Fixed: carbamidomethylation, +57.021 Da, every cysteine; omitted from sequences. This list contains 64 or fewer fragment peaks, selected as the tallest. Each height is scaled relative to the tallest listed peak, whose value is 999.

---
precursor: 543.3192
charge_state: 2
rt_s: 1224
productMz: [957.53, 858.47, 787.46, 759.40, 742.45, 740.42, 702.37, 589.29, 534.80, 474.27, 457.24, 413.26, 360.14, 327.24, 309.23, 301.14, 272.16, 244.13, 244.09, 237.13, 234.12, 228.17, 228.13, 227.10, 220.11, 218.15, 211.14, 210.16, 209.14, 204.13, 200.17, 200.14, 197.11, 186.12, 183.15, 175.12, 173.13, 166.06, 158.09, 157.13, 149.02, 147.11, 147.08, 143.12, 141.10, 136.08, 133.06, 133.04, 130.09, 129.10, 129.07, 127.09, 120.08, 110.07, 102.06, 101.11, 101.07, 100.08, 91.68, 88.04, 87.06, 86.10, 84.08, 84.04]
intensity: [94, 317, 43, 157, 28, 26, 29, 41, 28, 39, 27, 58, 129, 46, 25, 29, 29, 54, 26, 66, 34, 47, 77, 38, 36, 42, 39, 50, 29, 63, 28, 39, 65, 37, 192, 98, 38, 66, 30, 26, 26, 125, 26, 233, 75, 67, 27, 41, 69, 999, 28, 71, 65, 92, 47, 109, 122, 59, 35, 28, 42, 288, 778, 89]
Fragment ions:
* 147.11 = y1 +K
* 218.15 = y2 +A
* 474.27 = y4 +QQ
* 589.29 = y5 +D
* 759.40 = y7 +GL
* 858.47 = y8 +V
* 957.53 = y9 +V
* 228.17 = b2 +KV
* 327.24 = b3 +V
* 129.10 = y1-H2O
* 130.09 = y1-NH3
* 200.14 = y2-H2O
* 457.24 = y4-NH3
* 210.16 = b2-H2O
* 211.14 = b2-NH3
* 309.23 = b3-H2O
* 101.11 = a1
* 200.17 = a2
* 84.04 = Q-NH3 immonium
* 84.08 = K-NH3 immonium
* 86.10 = L/I immonium
* 88.04 = D immonium
* 101.07 = Q immonium
Likeliest peptide: KVVGLDQQAK, probability 0.99
Mods: none | Formula: C47H84N14O15 | Calculated mass: 1084.6241 Da | Mass error: -0.2 ppm | Matched intensity: 61% | Measured neutral mass: 1084.624 Da | Order not shown by the fragments: G4-L5

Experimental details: The sample: material: liver. Proteins were proteolysed with trypsin. MS/MS fragmentation: HCD.